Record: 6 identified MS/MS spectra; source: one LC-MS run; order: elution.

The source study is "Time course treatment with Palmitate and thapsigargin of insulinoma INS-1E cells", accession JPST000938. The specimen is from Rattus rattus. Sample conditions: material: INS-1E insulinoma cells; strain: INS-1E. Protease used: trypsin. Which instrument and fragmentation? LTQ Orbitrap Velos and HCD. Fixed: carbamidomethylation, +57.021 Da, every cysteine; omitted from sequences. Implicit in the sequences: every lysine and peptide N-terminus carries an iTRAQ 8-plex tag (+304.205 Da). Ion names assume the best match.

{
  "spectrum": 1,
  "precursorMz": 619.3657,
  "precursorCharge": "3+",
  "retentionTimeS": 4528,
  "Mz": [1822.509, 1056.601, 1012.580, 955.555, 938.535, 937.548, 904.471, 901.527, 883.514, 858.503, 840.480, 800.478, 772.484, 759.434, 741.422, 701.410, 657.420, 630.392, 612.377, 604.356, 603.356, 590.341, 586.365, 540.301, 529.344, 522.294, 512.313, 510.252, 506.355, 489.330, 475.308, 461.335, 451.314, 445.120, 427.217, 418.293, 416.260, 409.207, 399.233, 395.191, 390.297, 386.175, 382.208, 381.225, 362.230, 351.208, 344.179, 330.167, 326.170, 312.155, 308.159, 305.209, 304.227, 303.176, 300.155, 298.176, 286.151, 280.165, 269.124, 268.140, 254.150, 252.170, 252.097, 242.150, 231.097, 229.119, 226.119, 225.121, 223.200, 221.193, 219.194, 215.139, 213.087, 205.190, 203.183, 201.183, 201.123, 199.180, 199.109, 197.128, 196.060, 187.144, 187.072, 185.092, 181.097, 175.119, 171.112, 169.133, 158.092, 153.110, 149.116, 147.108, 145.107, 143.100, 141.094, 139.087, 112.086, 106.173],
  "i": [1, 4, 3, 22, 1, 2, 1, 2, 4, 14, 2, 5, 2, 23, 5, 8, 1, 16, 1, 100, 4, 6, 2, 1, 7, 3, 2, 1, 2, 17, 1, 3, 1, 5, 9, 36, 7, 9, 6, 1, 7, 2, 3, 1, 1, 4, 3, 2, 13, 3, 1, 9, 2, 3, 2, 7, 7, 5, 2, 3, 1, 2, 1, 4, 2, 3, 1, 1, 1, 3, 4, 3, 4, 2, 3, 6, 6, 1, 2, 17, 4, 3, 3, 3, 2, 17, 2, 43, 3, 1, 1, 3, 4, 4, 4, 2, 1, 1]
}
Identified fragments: 112.086 [imm(R-NH3)] | 158.092 [y1-NH3] | 169.133 [int PV-CO] | 171.112 [int TP-CO] | 175.119 [y1] | 181.097 [int TP-H2O] | 185.092 [int DP-CO] | 187.072 [int AD] | 187.144 [int TI-CO] | 197.128 [int PV] | 199.109 [int TP] | 201.123 [int VT] | 213.087 [int DP] | 215.139 [int TI] | 229.119 [int VE] | 231.097 [int ET] | 242.150 [int LQ] | 280.165 [int PVT-H2O] | 286.151 [y2-NH3] | 298.176 [int PVT] | 303.176 [y2] | 305.209 [intact tag] | 308.159 [int PVE-H2O] | 312.155 [int DPV] | 326.170 [int PVE] | 330.167 [int VET] | 344.179 [int ETI] | 390.297 [a1] | 399.233 [y3-NH3] | 416.260 [y3] | 418.293 [b1] | 427.217 [int TPVE] | 461.335 [a2] | 489.330 [b2] | 512.313 [y4-NH3] | 529.344 [y4] | 540.301 [int PVETI] | 604.356 [b3] | 612.377 [y5-H2O] | 630.392 [y5] | 701.410 [b4] | 741.422 [y6-H2O] | 759.434 [y6] | 772.484 [a5] | 800.478 [b5] | 858.503 [y7] | 883.514 [b6-H2O] | 901.527 [b6] | 937.548 [y8-H2O] | 938.535 [y8-NH3] | 955.555 [y8] | 1056.601 [y9]
Top candidate: LADPVTPVETILQR (0.99)

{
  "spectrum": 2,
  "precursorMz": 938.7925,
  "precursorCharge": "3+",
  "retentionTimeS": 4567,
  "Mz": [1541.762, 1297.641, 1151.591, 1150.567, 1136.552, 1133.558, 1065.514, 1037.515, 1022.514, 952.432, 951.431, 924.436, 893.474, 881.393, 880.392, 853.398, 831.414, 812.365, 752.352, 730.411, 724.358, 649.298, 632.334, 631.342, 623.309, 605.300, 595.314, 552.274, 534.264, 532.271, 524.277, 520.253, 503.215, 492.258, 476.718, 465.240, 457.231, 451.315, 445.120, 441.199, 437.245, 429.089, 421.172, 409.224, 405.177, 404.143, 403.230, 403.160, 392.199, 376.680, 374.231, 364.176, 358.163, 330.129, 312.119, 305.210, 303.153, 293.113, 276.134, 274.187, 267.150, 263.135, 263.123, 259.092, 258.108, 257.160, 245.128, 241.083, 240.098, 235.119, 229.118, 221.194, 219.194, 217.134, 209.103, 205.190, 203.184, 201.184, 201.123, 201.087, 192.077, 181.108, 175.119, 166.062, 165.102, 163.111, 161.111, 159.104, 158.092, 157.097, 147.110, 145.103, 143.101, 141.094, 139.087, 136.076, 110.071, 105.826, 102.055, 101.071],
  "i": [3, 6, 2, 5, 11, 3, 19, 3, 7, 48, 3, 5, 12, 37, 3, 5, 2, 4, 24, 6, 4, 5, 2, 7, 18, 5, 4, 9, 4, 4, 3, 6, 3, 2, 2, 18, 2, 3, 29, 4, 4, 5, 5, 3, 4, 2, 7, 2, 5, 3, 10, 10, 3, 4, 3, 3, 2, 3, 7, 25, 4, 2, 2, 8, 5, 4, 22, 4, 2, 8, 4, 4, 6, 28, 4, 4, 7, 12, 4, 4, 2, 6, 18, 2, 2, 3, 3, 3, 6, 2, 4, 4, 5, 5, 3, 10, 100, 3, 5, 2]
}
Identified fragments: 101.071 [imm(Q)] | 102.055 [imm(E)] | 110.071 [imm(H)] | 136.076 [imm(Y)] | 158.092 [y1-NH3] | 175.119 [y1] | 181.108 [int AH-CO] | 201.087 [int AE] | 201.123 [int VE-CO] | 209.103 [int AH] | 217.134 [int PF-CO] | 229.118 [int VE] | 235.119 [int HP] | 240.098 [int QE-H2O] | 241.083 [int EE-H2O] | 245.128 [int PF] | 257.160 [y2-NH3] | 258.108 [int QE] | 259.092 [int EE] | 263.135 [int YV] | 274.187 [y2] | 276.134 [int FQ] | 293.113 [int EY] | 305.210 [intact tag] | 312.119 [int AEE-H2O] | 330.129 [int AEE] | 358.163 [int VEE] | 392.199 [int PFF] | 403.160 [int QEY-H2O] | 403.230 [y3] | 405.177 [int FQE] | 421.172 [int QEY] | 437.245 [a1] | 457.231 [int VVEE] | 465.240 [b1] | 520.253 [int PFFQ] | 524.277 [a2] | 532.271 [y4] | 534.264 [b2-H2O] | 552.274 [b2] | 595.314 [a3] | 605.300 [b3-H2O] | 623.309 [b3] | 631.342 [y5] | 649.298 [int PFFQE] | 724.358 [a4] | 730.411 [y6] | 752.352 [b4] | 812.365 [int PFFQEY] | 853.398 [a5] | 881.393 [b5] | 893.474 [y7] | 924.436 [a6] | 952.432 [b6] | 1022.514 [y8] | 1037.515 [a7] | 1065.514 [b7] | 1133.558 [y9-NH3] | 1136.552 [b8] | 1150.567 [y9] | 1297.641 [y10] | 1541.762 [y12]
Top candidate: CSAEEALAHPFFQEYVVEEVR (0.99)

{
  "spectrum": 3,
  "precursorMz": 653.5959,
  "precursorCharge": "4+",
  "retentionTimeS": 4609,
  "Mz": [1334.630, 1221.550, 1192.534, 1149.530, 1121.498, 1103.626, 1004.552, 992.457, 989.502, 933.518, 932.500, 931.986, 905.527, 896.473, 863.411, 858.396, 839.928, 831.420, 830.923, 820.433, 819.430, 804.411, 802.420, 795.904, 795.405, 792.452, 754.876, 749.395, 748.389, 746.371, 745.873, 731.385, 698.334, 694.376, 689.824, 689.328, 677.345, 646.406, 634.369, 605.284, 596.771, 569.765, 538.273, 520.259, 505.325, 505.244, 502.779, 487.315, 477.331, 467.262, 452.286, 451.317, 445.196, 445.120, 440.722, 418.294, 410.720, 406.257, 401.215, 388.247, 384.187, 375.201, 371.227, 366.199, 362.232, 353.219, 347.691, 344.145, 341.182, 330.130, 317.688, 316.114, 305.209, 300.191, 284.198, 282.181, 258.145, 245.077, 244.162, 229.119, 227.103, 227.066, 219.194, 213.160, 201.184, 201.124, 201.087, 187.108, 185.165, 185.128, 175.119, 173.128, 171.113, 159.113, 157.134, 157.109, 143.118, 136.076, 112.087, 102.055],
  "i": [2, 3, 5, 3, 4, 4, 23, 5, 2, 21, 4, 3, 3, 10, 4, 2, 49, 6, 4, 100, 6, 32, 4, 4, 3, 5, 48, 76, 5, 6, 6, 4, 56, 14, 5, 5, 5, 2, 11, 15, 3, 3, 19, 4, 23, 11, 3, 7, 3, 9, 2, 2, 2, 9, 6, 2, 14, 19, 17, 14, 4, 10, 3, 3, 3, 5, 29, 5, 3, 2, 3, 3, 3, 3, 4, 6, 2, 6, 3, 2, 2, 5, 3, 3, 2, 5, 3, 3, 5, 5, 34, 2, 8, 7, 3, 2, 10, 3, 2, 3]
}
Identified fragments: 102.055 [imm(E)] | 112.087 [imm(R-NH3)] | 143.118 [int AV-CO] | 157.109 [y1-H2O] | 157.134 [int AI-CO] | 159.113 [int SV-CO] | 171.113 [int AV] | 173.128 [int LS-CO] | 175.119 [y1] | 185.128 [int AI] | 185.165 [int VL-CO] | 187.108 [int SV] | 201.087 [int AE] | 201.124 [int LS] | 213.160 [int VL] | 227.066 [int ED-H2O] | 227.103 [int PE] | 229.119 [int VE] | 245.077 [int ED] | 258.145 [int SVA] | 282.181 [int VLS-H2O] | 284.198 [int IAV] | 300.191 [int VLS] | 305.209 [intact tag] | 316.114 [int EDA] | 330.130 [int AEE] | 344.145 [int VED] | 347.691 [y5++] | 371.227 [int AVLS] | 384.187 [y3-NH3] | 401.215 [y3] | 406.257 [b1] | 440.722 [y7++] | 477.331 [a2] | 487.315 [b2-H2O] | 505.244 [y8++] | 505.325 [b2] | 520.259 [y4-H2O] | 538.273 [y4] | 569.765 [y9++] | 596.771 [y10-NH3++] | 605.284 [y10++] | 634.369 [b3] | 677.345 [y5-NH3] | 689.328 [y12-H2O++] | 689.824 [y12-NH3++] | 694.376 [y5] | 698.334 [y12++] | 731.385 [b4-H2O] | 745.873 [y13-H2O++] | 746.371 [y13-H2O++ isotope] | 749.395 [b4] | 754.876 [y13++] | 795.405 [y14-H2O++] | 795.904 [y14-NH3++] | 802.420 [b5-H2O] | 804.411 [y14++] | 820.433 [b5] | 830.923 [y15-H2O++] | 831.420 [y15-NH3++] | 839.928 [y15++] | 863.411 [y7-NH3] | 896.473 [y16++] | 905.527 [a6] | 931.986 [y17++] | 932.500 [y17++ isotope] | 933.518 [b6] | 989.502 [y18++] | 992.457 [y8-NH3] | 1004.552 [b7] | 1103.626 [b8] | 1121.498 [y9-NH3] | 1192.534 [y10-NH3]
Top candidate: TVEDAIAVLSVAEEADRHPER (0.99)

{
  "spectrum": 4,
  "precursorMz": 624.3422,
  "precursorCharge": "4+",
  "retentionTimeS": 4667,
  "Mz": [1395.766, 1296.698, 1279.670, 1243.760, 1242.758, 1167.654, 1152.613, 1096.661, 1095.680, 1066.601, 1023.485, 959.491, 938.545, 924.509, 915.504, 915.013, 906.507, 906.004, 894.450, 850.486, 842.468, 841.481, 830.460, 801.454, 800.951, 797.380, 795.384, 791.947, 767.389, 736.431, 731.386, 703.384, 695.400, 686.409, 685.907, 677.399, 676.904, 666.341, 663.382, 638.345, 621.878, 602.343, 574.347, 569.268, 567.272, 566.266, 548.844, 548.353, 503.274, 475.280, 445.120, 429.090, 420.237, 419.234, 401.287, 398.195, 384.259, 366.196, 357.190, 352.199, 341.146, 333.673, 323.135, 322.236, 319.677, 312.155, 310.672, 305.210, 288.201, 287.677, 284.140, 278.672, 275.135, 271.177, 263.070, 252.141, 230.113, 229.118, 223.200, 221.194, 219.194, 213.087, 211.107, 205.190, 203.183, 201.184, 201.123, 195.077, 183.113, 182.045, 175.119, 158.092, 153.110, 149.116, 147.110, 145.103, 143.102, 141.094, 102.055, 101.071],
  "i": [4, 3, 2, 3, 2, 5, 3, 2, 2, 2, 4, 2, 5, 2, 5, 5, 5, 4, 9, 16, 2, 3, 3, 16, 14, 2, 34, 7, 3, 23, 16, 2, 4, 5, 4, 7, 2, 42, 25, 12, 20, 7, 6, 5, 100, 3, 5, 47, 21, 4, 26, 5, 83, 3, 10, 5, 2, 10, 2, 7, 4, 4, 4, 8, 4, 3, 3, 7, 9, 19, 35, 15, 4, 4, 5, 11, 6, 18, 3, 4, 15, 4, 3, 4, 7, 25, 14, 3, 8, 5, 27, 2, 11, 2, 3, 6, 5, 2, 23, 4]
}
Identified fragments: 101.071 [imm(Q)] | 102.055 [imm(E)] | 158.092 [y1-NH3] | 175.119 [y1] | 201.123 [int VE-CO] | 211.107 [int VE-H2O] | 229.118 [int VE] | 230.113 [int TQ] | 271.177 [y2-NH3] | 288.201 [y2] | 305.210 [intact tag] | 384.259 [y3-NH3] | 401.287 [y3] | 420.237 [b1] | 503.274 [b2-CH4SO] | 548.353 [y4] | 567.272 [b2] | 602.343 [b3-CH4SO] | 621.878 [y7++] | 638.345 [a3] | 663.382 [y5] | 666.341 [b3] | 676.904 [y8-H2O++] | 677.399 [y8-NH3++] | 685.907 [y8++] | 686.409 [y8++ isotope] | 695.400 [int FKD] | 731.386 [b4-CH4SO] | 736.431 [y9++] | 767.389 [a4] | 791.947 [y10-H2O++] | 795.384 [b4] | 800.951 [y10++] | 801.454 [y10++ isotope] | 830.460 [b5-CH4SO] | 841.481 [y11-H2O++] | 842.468 [int FKDF] | 850.486 [y11++] | 894.450 [b5] | 906.004 [y12-H2O++] | 906.507 [y12-H2O++ isotope] | 915.013 [y12++] | 915.504 [y12++ isotope] | 959.491 [b6-CH4SO] | 1023.485 [b6] | 1095.680 [y6] | 1242.758 [y7] | 1243.760 [y7 isotope]
Top candidate: DM(ox)VEVETQFKDFLLR (0.99)

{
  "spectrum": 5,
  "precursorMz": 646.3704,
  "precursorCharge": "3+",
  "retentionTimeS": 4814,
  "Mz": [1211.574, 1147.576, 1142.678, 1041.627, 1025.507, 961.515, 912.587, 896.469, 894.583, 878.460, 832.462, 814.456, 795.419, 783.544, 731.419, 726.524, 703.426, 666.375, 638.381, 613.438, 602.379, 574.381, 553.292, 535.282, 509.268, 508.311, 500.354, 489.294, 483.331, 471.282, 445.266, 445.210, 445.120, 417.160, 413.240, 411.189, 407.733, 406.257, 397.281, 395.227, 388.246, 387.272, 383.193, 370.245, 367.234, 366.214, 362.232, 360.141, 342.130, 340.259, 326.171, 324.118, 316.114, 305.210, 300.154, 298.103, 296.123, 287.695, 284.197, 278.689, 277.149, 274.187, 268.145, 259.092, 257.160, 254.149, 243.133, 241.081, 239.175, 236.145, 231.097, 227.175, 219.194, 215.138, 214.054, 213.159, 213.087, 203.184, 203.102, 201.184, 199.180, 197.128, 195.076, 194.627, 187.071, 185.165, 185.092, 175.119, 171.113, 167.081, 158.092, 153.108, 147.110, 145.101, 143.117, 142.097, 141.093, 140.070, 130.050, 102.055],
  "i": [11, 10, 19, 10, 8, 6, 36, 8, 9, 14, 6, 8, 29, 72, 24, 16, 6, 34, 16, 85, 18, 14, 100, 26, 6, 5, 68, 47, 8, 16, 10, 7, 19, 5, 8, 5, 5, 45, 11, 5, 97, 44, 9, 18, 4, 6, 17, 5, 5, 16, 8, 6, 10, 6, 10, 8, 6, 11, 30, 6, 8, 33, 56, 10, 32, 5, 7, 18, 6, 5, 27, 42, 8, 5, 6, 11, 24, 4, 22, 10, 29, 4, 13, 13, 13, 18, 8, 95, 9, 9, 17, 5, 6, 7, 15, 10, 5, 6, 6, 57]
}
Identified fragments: 102.055 [imm(E)] | 143.117 [int GI-CO] | 158.092 [y1-NH3] | 171.113 [int GI] | 175.119 [y1] | 185.165 [int LV-CO] | 187.071 [int EG] | 199.180 [int IL-CO] | 203.102 [int ET-CO] | 213.087 [int ET-H2O] | 213.159 [int LV] | 215.138 [int LE-CO] | 227.175 [int IL] | 231.097 [int ET] | 241.081 [int EE-H2O] | 243.133 [int LE] | 257.160 [y2-NH3] | 259.092 [int EE] | 274.187 [y2] | 284.197 [int GIL] | 298.103 [int EEG-H2O] | 300.154 [int EGI] | 305.210 [intact tag] | 316.114 [int EEG] | 340.259 [int ILL] | 342.130 [int ETE-H2O] | 360.141 [int ETE] | 370.245 [y3-NH3] | 387.272 [y3] | 397.281 [int GILL] | 406.257 [b1] | 413.240 [int EGIL] | 417.160 [int TEEG] | 483.331 [y4-NH3] | 489.294 [b2-CH4SO] | 500.354 [y4] | 535.282 [b2-H2O] | 553.292 [b2] | 602.379 [b3-CH4SO] | 613.438 [y5] | 638.381 [a3] | 666.375 [b3] | 726.524 [y6] | 731.419 [b4-CH4SO] | 783.544 [y7] | 795.419 [b4] | 832.462 [b5-CH4SO] | 878.460 [b5-H2O] | 894.583 [y8-H2O] | 896.469 [b5] | 912.587 [y8] | 961.515 [b6-CH4SO] | 1025.507 [b6] | 1041.627 [y9] | 1142.678 [y10] | 1147.576 [b8-CH4SO] | 1211.574 [b8]
Top candidate: TM(ox)LETEEGILLLVR (0.99)

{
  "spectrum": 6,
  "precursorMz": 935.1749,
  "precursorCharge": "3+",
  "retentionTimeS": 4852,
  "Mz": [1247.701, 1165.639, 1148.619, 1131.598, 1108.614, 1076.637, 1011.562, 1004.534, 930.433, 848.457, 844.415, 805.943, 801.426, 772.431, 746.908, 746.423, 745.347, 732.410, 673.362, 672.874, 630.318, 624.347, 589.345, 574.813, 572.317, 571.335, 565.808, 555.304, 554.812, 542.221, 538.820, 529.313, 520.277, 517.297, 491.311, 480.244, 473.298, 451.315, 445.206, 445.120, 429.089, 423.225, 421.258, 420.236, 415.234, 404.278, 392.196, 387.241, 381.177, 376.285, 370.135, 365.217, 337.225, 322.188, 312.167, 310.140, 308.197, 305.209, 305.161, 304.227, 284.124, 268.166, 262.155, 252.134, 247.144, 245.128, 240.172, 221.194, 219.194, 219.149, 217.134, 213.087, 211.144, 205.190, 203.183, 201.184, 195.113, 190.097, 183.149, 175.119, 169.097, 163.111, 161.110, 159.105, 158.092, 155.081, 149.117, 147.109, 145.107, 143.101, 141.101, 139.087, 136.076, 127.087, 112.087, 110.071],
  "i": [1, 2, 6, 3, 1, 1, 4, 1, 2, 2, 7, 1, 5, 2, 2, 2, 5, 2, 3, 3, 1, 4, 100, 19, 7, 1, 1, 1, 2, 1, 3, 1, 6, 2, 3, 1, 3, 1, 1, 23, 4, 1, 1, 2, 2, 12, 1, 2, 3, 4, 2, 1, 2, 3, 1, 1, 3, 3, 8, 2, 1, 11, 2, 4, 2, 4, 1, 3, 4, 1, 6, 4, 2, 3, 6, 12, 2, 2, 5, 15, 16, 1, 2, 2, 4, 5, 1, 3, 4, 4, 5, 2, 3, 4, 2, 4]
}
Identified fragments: 112.087 [imm(R-NH3)] | 127.087 [int GP-CO] | 141.101 [int PA-CO] | 155.081 [int GP] | 158.092 [y1-NH3] | 169.097 [int PA] | 175.119 [y1] | 183.149 [int PL-CO] | 195.113 [int PP] | 211.144 [int PL] | 213.087 [int PD] | 217.134 [int PF-CO] | 219.149 [int VF-CO] | 245.128 [int PF] | 247.144 [int VF] | 252.134 [int GPP] | 268.166 [int PAV] | 284.124 [int DPA] | 305.161 [y2-NH3] | 305.209 [intact tag] | 308.197 [int PPL] | 310.140 [int PDP] | 322.188 [y2] | 365.217 [int GPPL] | 376.285 [a1] | 381.177 [int PDPA] | 392.196 [int PFF] | 404.278 [b1] | 415.234 [int PAVF] | 421.258 [y3] | 423.225 [int PLPD] | 473.298 [b2-H2O] | 480.244 [int PDPAV] | 491.311 [b2] | 517.297 [b7++] | 520.277 [int PPLPD] | 554.812 [y10++] | 555.304 [y10++ isotope] | 565.808 [b8-H2O++] | 572.317 [y5-NH3] | 574.813 [b8++] | 589.345 [y5] | 624.347 [b9++] | 672.874 [b10++] | 801.426 [y7] | 848.457 [b13++] | 1011.562 [y9] | 1108.614 [y10] | 1131.598 [b8-NH3] | 1148.619 [b8] | 1165.639 [y11] | 1247.701 [b9]
Top candidate: VSVTARDDVPFFGPPLPDPAVFR (0.99)